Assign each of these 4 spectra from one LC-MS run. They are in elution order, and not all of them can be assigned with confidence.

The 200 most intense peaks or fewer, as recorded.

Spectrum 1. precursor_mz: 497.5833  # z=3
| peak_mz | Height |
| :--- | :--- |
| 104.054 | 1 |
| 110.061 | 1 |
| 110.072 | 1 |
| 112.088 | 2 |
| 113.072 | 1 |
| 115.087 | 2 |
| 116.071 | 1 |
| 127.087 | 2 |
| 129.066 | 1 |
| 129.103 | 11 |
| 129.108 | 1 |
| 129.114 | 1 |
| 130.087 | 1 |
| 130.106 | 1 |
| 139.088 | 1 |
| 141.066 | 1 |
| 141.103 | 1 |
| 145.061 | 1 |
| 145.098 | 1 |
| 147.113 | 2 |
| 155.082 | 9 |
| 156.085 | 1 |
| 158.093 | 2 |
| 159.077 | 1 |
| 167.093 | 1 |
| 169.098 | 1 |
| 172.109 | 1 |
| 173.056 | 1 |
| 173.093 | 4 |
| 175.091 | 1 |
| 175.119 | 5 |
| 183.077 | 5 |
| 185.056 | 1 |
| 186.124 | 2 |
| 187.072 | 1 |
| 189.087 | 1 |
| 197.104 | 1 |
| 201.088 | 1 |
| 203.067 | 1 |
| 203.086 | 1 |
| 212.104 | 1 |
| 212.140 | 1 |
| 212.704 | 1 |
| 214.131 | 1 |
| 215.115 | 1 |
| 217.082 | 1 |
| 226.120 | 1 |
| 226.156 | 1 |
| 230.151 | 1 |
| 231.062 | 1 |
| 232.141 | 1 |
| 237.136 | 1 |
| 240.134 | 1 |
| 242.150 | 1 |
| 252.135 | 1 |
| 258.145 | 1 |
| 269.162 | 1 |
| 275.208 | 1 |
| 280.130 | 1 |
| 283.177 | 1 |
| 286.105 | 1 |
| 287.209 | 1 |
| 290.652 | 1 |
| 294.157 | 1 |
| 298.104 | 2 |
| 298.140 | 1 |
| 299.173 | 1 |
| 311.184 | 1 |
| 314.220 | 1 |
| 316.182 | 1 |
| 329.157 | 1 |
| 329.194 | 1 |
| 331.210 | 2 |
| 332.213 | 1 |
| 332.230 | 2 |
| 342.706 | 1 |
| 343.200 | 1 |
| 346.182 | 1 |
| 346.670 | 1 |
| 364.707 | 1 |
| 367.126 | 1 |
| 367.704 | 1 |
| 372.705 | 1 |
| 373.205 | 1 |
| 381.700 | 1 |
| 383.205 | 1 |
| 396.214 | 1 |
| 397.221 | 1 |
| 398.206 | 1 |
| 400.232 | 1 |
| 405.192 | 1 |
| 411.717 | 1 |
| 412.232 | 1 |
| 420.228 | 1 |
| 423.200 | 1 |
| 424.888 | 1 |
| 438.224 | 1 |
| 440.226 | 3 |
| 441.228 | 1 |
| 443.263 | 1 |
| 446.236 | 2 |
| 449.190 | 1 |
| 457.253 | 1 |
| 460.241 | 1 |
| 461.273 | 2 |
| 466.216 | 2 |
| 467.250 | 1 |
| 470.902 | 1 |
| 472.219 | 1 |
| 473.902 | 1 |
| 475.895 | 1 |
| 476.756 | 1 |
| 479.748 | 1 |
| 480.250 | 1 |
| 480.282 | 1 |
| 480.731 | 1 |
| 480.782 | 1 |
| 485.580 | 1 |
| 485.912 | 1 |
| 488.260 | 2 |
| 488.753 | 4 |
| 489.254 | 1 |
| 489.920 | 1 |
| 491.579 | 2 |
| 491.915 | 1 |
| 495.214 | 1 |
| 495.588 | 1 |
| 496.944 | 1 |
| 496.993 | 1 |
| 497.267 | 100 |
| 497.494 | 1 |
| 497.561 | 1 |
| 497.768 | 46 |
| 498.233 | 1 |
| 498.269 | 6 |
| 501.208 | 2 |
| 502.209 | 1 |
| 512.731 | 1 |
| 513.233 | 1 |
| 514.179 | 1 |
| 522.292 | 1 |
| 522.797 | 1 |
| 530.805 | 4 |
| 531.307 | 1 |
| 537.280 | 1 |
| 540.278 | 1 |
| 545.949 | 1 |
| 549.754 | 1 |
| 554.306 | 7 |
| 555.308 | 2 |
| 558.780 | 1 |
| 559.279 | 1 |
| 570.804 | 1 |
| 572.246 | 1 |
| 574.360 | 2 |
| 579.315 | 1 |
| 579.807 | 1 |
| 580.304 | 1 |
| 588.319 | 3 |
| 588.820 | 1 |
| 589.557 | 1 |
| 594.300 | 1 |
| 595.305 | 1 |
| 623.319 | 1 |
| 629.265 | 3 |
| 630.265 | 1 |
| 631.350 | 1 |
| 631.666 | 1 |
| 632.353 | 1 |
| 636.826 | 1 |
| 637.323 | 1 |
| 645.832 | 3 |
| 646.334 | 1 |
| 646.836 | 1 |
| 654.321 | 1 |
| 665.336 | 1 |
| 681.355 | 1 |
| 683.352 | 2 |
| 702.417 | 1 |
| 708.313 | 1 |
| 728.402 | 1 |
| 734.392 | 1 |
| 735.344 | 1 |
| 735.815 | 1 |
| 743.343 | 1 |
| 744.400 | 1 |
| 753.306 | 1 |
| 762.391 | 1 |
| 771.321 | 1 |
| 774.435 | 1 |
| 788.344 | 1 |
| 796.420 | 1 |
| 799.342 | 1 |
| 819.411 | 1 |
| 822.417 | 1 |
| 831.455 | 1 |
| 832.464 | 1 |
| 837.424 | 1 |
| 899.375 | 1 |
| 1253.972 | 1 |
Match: EADDTKEQIEK(+57.02)K 0.75
Observed mass: 1489.728 Da
Labelled peaks: 147.113 [y1] | 332.230 [y2] | 461.273 [y3] | 574.360 [y4] | 702.417 [y5] | 831.455 [y6] | 480.282 [y7 2+] | 530.805 [y8 2+] | 588.319 [y9 2+] | 645.832 [y10 2+] | 681.355 [y11 2+] | 201.088 [b2] | 129.103 [y1-H2O] | 130.087 [y1-NH3] | 314.220 [y2-H2O] | 443.263 [y3-H2O] | 342.706 [y5-H2O 2+] | 343.200 [y5-NH3 2+] | 522.292 [y8-NH3 2+] | 579.315 [y9-H2O 2+] | 579.807 [y9-NH3 2+] | 636.826 [y10-H2O 2+] | 183.077 [b2-H2O] | 298.104 [b3-H2O] | 514.179 [b5-H2O] | 771.321 [b7-H2O] | 899.375 [b8-H2O] | 173.093 [a2] | 491.579 [precursor-H2O 3+] | 491.915 [precursor-H2O 3+ isotope] | 531.307 [y8 2+ isotope] | 580.304 [y9-NH3 2+ isotope] | 588.820 [y9 2+ isotope] | 637.323 [y10-H2O 2+ isotope] | 646.334 [y10 2+ isotope] | 646.836 [y10 2+ 2nd isotope] | 832.464 [y6 isotope]

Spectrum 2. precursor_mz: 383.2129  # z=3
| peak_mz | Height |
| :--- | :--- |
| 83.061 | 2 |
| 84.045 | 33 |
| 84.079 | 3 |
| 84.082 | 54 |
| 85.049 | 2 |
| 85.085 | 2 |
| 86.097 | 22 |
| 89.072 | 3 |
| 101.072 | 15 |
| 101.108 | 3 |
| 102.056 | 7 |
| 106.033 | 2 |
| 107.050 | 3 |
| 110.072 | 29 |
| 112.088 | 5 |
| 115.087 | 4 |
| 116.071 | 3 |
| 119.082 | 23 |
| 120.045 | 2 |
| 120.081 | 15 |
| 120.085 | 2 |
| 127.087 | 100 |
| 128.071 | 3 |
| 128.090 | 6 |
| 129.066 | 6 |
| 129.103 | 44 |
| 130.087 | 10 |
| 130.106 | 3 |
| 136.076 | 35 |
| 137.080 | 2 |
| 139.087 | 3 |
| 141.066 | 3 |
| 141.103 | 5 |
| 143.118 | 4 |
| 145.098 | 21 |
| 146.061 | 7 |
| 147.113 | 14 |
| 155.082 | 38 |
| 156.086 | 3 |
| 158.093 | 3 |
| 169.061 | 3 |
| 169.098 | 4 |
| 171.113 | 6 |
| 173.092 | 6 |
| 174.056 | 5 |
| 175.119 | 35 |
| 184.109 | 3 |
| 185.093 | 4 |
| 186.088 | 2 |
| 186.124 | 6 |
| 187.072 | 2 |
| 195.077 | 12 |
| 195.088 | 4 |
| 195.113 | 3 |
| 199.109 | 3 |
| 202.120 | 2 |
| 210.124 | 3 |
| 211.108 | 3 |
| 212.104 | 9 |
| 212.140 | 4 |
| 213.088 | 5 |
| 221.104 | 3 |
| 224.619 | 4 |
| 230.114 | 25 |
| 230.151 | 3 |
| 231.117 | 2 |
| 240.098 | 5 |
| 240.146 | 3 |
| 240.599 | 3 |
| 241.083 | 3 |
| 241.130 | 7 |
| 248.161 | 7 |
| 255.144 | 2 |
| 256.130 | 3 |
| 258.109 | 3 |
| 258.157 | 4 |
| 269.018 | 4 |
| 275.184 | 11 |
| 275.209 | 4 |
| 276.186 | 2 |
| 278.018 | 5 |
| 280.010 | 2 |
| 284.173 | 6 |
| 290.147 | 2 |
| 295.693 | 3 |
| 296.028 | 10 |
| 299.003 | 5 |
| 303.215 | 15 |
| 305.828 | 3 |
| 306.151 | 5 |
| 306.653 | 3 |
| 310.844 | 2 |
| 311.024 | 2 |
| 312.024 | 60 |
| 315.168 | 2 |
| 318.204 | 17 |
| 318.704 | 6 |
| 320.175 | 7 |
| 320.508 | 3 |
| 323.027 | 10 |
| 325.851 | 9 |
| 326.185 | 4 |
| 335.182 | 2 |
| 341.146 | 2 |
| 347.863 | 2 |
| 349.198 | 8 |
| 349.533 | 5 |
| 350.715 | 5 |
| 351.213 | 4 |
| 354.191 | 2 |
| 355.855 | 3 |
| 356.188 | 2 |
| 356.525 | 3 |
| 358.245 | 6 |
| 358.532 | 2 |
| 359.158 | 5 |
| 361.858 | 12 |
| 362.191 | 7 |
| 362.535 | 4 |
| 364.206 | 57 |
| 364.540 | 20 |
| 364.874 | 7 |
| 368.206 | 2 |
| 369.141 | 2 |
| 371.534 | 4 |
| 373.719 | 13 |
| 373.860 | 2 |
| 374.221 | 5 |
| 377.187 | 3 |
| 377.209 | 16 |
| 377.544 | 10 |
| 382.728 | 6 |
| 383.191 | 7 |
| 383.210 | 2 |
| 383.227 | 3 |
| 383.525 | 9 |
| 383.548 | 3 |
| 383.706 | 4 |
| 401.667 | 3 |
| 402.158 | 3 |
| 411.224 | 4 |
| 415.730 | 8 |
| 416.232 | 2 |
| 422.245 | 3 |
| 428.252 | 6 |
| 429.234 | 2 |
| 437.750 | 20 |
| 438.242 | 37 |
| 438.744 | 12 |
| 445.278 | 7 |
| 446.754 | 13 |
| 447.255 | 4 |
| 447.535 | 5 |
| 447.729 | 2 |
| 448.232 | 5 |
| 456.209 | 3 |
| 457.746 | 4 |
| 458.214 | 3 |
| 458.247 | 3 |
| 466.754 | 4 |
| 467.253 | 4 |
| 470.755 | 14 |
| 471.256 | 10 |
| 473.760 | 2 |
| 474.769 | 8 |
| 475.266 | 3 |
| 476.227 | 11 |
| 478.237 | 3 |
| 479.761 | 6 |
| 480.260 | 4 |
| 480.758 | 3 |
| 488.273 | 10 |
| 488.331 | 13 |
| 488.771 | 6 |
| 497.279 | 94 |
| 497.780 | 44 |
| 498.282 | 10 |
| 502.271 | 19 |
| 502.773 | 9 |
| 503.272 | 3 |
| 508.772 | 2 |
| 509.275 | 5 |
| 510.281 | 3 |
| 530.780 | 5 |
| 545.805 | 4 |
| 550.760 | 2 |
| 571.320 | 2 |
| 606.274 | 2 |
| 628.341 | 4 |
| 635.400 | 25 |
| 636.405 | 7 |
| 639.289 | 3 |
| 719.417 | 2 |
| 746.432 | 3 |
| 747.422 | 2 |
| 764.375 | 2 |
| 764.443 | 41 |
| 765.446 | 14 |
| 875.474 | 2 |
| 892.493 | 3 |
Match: GPTQEFK(+57.02)KR 0.75
Observed mass: 1146.617 Da
Labelled peaks: 175.119 [y1] | 303.215 [y2] | 488.331 [y3] | 635.400 [y4] | 318.204 [y4 2+] | 764.443 [y5] | 446.754 [y6 2+] | 497.279 [y7 2+] | 545.805 [y8 2+] | 364.206 [y8 3+] | 155.082 [b2] | 256.130 [b3] | 158.093 [y1-NH3] | 746.432 [y5-H2O] | 747.422 [y5-NH3] | 373.719 [y5-H2O 2+] | 875.474 [y6-NH3] | 437.750 [y6-H2O 2+] | 438.242 [y6-NH3 2+] | 488.273 [y7-H2O 2+] | 127.087 [a2] | 377.209 [precursor-H2O 3+] | 341.146 [internal-TQE-H2O] | 359.158 [internal-TQE] | 456.209 [internal-PTQE] | 84.045 [imm E-H2O] | 84.082 [imm K-NH3] | 101.072 [imm Q] | 101.108 [imm K] | 102.056 [imm E] | 112.088 [imm R-NH3] | 120.081 [imm F] | 85.049 [imm E-H2O isotope] | 85.085 [imm K-NH3 isotope] | 128.090 [a2 isotope] | 156.086 [b2 isotope] | 318.704 [y4 2+ isotope] | 364.540 [y8 3+ isotope] | 364.874 [y8 3+ 2nd isotope] | 374.221 [y5-H2O 2+ isotope] | 377.544 [precursor-H2O 3+ isotope] | 438.744 [y6-NH3 2+ isotope] | 447.255 [y6 2+ isotope] | 488.771 [y7-H2O 2+ isotope] | 497.780 [y7 2+ isotope] | 498.282 [y7 2+ 2nd isotope] | 636.405 [y4 isotope] | 765.446 [y5 isotope]

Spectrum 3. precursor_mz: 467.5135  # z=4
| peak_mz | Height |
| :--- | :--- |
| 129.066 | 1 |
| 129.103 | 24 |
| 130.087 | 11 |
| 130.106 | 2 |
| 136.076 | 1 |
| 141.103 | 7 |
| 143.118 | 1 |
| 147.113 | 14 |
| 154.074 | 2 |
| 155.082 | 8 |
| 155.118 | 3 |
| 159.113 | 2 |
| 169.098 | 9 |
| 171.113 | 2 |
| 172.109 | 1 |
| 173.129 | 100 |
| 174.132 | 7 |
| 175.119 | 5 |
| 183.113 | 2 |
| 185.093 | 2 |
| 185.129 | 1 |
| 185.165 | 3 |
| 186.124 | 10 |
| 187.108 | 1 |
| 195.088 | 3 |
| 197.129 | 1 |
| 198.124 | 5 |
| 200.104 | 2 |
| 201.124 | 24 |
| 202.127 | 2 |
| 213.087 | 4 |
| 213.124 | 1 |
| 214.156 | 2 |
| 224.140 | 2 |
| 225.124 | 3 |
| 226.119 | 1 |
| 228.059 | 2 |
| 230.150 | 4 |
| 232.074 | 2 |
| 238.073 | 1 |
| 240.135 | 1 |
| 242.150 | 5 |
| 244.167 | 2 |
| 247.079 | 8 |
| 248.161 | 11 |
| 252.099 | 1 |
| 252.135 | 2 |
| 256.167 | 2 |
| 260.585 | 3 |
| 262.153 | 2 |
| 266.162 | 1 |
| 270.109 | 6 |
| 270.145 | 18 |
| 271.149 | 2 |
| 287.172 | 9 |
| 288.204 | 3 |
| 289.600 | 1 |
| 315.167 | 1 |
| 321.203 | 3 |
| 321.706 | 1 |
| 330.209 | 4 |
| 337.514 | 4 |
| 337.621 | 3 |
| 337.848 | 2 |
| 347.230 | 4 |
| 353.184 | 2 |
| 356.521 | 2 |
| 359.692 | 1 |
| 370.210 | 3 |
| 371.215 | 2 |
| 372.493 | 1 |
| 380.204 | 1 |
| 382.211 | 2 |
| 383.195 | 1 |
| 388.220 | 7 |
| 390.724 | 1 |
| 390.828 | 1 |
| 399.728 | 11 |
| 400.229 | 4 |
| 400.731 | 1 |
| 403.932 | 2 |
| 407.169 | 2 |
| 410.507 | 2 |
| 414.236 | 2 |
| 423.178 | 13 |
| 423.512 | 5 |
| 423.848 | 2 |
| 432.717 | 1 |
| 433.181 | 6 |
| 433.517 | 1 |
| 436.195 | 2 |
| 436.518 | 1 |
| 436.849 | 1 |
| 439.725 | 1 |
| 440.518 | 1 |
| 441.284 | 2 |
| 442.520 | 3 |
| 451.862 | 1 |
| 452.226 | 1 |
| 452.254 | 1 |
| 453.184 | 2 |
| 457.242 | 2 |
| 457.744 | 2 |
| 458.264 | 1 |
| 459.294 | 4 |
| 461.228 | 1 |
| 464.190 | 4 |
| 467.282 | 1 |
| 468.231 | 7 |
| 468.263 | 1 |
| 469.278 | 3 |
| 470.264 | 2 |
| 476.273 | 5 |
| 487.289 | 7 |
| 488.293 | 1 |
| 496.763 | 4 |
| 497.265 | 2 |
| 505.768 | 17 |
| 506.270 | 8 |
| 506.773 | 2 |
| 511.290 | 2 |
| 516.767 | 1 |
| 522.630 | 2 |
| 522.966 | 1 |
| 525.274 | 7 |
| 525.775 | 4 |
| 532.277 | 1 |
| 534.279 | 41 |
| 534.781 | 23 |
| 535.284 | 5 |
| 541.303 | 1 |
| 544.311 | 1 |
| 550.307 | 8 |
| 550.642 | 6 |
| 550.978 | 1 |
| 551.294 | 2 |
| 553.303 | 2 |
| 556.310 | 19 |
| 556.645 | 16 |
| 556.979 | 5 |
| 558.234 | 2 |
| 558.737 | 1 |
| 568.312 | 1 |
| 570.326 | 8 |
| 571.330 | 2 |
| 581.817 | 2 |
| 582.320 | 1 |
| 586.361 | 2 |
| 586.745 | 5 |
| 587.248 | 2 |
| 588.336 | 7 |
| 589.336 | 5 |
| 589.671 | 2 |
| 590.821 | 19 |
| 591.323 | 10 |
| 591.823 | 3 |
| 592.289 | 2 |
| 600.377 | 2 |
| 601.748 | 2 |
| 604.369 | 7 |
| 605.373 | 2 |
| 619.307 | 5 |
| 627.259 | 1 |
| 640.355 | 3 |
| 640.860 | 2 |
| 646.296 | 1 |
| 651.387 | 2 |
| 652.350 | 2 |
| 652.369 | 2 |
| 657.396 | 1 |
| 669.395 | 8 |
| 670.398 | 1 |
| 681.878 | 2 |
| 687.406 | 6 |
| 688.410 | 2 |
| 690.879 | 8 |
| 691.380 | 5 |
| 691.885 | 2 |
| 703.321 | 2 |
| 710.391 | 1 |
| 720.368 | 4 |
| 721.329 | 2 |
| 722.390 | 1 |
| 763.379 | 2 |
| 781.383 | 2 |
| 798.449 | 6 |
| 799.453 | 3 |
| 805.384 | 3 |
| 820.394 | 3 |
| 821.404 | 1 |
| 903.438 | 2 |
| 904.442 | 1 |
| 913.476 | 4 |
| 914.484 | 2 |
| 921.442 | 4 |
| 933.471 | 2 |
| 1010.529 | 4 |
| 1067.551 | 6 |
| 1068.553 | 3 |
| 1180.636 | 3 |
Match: TVTK(+57.02)TVIGPDGHKEVTK 0.85
Modified residues: carbamidomethylation on K4 | Precursor mass error: +2.0 ppm | Share of listed intensity explained: 67% | Bond coverage: 14 of 16 | Protein match: Fibrinogen alpha chain (FGA, P02671) | Location: 464-480 | Protein's organism: Homo sapiens | Observed mass: 1866.025 Da
Labelled peaks: 147.113 [y1] | 248.161 [y2] | 347.230 [y3] | 476.273 [y4] | 604.369 [y5] | 798.449 [y7] | 399.728 [y7 2+] | 913.476 [y8] | 457.242 [y8 2+] | 1010.529 [y9] | 505.768 [y9 2+] | 337.514 [y9 3+] | 1067.551 [y10] | 534.279 [y10 2+] | 356.521 [y10 3+] | 1180.636 [y11] | 590.821 [y11 2+] | 640.355 [y12 2+] | 690.879 [y13 2+] | 522.630 [y14 3+] | 556.310 [y15 3+] | 201.124 [b2] | 487.289 [b4] | 588.336 [b5] | 687.406 [b6] | 129.103 [y1-H2O] | 130.087 [y1-NH3] | 230.150 [y2-H2O] | 458.264 [y4-H2O] | 586.361 [y5-H2O] | 390.724 [y7-H2O 2+] | 496.763 [y9-H2O 2+] | 525.274 [y10-H2O 2+] | 581.817 [y11-H2O 2+] | 681.878 [y13-H2O 2+] | 183.113 [b2-H2O] | 469.278 [b4-H2O] | 470.264 [b4-NH3] | 570.326 [b5-H2O] | 669.395 [b6-H2O] | 173.129 [a2] | 459.294 [a4] | 143.118 [internal-IG-CO] | 155.082 [internal-GP] | 171.113 [internal-IG] | 185.093 [internal-PD-CO] | 195.088 [internal-GH] | 213.087 [internal-PD] | 266.162 [internal-HK] | 270.109 [internal-GPD] | 287.172 [internal-TK(+57.02)] | 370.210 [internal-TK(+57.02)T-H2O] | 383.195 [internal-IGPD] | 388.220 [internal-TK(+57.02)T] | 407.169 [internal-PDGH] | 452.226 [internal-GHKE] | 130.106 [y1-H2O isotope] | 174.132 [a2 isotope] | 202.127 [b2 isotope] | 337.848 [y9 3+ isotope] | 400.229 [y7 2+ isotope] | 400.731 [y7 2+ 2nd isotope] | 457.744 [y8 2+ isotope] | 488.293 [b4 isotope] | 497.265 [y9-H2O 2+ isotope] | 506.270 [y9 2+ isotope] | 506.773 [y9 2+ 2nd isotope] | 522.966 [y14 3+ isotope] | 525.775 [y10-H2O 2+ isotope] | 534.781 [y10 2+ isotope] | 535.284 [y10 2+ 2nd isotope] | 556.645 [y15 3+ isotope] | 556.979 [y15 3+ 2nd isotope] | 571.330 [b5-H2O isotope] | 582.320 [y11-H2O 2+ isotope] | 589.336 [b5 isotope] | 591.323 [y11 2+ isotope] | 591.823 [y11 2+ 2nd isotope] | 605.373 [y5 isotope] | 640.860 [y12 2+ isotope] | 670.398 [b6-H2O isotope] | 688.410 [b6 isotope] | 691.380 [y13 2+ isotope] | 691.885 [y13 2+ 2nd isotope] | 799.453 [y7 isotope] | 914.484 [y8 isotope] | 1068.553 [y10 isotope]

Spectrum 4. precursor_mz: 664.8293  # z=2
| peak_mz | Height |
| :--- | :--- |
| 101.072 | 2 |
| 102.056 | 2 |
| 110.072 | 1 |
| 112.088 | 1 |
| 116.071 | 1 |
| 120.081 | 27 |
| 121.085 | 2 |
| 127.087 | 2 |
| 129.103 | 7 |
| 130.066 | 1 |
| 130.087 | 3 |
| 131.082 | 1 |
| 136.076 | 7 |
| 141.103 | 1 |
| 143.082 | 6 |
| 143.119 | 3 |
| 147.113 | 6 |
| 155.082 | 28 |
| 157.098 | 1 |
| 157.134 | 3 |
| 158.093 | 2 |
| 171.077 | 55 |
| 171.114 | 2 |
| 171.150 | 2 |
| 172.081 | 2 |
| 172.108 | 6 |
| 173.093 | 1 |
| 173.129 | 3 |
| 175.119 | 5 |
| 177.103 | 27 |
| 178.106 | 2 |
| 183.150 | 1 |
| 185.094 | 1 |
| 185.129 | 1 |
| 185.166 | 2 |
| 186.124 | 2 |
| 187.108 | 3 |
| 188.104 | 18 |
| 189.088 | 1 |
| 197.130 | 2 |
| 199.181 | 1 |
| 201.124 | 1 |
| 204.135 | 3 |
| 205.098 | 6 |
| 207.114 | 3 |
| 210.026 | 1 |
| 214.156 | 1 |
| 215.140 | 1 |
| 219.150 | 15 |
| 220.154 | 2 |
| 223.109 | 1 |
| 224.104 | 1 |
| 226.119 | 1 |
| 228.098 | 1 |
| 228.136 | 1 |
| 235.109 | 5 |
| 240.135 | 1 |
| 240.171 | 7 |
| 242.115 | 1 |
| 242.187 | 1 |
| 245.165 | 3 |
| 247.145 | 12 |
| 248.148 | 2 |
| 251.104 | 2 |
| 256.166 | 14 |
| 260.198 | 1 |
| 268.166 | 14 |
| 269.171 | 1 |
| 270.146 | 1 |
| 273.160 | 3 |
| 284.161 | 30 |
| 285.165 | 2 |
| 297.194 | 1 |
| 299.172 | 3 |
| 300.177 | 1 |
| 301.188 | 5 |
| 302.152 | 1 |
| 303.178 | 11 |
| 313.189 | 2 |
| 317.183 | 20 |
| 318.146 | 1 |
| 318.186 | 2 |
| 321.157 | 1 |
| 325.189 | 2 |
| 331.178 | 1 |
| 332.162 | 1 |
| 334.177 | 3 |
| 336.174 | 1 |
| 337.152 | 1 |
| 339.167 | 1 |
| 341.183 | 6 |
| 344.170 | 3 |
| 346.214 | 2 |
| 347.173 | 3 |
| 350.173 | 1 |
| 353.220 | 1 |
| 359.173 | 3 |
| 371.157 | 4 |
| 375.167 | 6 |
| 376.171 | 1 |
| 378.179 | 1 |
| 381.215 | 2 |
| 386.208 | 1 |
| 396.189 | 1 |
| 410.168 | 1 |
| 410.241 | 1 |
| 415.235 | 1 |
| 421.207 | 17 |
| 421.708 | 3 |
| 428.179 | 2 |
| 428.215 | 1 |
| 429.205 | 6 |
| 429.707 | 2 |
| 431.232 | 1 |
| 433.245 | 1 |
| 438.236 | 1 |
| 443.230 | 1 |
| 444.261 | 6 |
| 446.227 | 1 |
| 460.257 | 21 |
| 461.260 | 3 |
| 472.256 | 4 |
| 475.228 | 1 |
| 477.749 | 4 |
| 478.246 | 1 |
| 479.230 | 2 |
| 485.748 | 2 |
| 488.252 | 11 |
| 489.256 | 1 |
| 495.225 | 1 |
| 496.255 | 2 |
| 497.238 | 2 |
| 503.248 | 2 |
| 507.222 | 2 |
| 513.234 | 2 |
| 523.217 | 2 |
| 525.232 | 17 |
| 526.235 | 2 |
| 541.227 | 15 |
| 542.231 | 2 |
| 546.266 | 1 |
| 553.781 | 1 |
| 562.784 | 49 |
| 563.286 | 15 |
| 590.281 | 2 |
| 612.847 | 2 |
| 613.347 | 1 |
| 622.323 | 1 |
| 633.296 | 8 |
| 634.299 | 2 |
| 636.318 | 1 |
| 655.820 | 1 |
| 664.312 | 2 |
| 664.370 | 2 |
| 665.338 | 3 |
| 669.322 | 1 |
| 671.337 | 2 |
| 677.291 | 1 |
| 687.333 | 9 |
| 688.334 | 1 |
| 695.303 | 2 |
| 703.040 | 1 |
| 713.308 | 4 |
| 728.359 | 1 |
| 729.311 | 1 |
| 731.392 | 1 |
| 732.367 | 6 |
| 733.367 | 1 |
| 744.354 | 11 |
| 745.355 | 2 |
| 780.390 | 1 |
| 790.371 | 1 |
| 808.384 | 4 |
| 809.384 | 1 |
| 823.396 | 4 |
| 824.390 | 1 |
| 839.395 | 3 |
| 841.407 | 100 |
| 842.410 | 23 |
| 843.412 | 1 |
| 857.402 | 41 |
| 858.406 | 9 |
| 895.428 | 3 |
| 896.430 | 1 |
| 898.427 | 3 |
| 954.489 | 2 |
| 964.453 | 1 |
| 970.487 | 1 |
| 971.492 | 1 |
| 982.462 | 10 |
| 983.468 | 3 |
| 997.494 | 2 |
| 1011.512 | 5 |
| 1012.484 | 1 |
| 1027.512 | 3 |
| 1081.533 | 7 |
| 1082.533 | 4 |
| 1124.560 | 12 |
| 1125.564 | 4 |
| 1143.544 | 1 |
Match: GFP(+15.99)GLPGPSGEP(+15.99)GK 0.75
Observed mass: 1327.644 Da
Labelled peaks: 147.113 [y1] | 204.135 [y2] | 317.183 [y3] | 446.227 [y4] | 503.248 [y5] | 590.281 [y6] | 687.333 [y7] | 344.170 [y7 2+] | 744.354 [y8] | 841.407 [y9] | 421.207 [y9 2+] | 954.489 [y10] | 477.749 [y10 2+] | 1011.512 [y11] | 1124.560 [y12] | 562.784 [y12 2+] | 636.318 [y13 2+] | 205.098 [b2] | 318.146 [b3] | 375.167 [b4] | 488.252 [b5] | 1012.484 [b11] | 129.103 [y1-H2O] | 130.087 [y1-NH3] | 186.124 [y2-H2O] | 187.108 [y2-NH3] | 299.172 [y3-H2O] | 428.215 [y4-H2O] | 669.322 [y7-H2O] | 823.396 [y9-H2O] | 553.781 [y12-H2O 2+] | 177.103 [a2] | 347.173 [a4] | 460.257 [a5] | 655.820 [precursor-H2O 2+] | 127.087 [internal-PG-CO] | 143.082 [internal-P(+15.99)G-CO] | 143.119 [internal-GL-CO] | 155.082 [internal-PG] | 157.098 [internal-PS-CO] | 171.077 [internal-P(+15.99)G] | 171.114 [internal-GL] | 185.094 [internal-PS] | 224.104 [internal-GPS-H2O] | 242.115 [internal-GPS] | 268.166 [internal-GLP] | 284.161 [internal-P(+15.99)GL] | 325.189 [internal-GLPG] | 339.167 [internal-PGPS] | 371.157 [internal-PSGE] | 381.215 [internal-P(+15.99)GLP] | 396.189 [internal-PGPSG] | 431.232 [internal-FP(+15.99)GL] | 438.236 [internal-P(+15.99)GLPG] | 525.232 [internal-PGPSGE] | 541.227 [internal-PSGEP(+15.99)G] | 102.056 [imm E] | 120.081 [imm F] | 121.085 [imm F isotope] | 172.081 [internal-P(+15.99)G isotope] | 178.106 [a2 isotope] | 269.171 [internal-GLP isotope] | 285.165 [internal-P(+15.99)GL isotope] | 300.177 [y3-H2O isotope] | 318.186 [y3 isotope] | 376.171 [b4 isotope] | 421.708 [y9 2+ isotope] | 461.260 [a5 isotope] | 478.246 [y10 2+ isotope] | 489.256 [b5 isotope] | 526.235 [internal-PGPSGE isotope] | 542.231 [internal-PSGEP(+15.99)G isotope] | 563.286 [y12 2+ isotope] | 688.334 [y7 isotope] | 745.355 [y8 isotope] | 842.410 [y9 isotope] | 843.412 [y9 2nd isotope] | 1125.564 [y12 isotope]

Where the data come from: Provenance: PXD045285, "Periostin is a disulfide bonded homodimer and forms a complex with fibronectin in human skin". The sample is from Homo sapiens. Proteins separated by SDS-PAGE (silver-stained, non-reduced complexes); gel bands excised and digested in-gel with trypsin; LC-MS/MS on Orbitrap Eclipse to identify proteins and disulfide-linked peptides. Experimental condition: material: skin; fraction: upper gel band. Digested with trypsin. The peptide ions were fragmented by HCD; the mass spectrometer was Orbitrap Eclipse.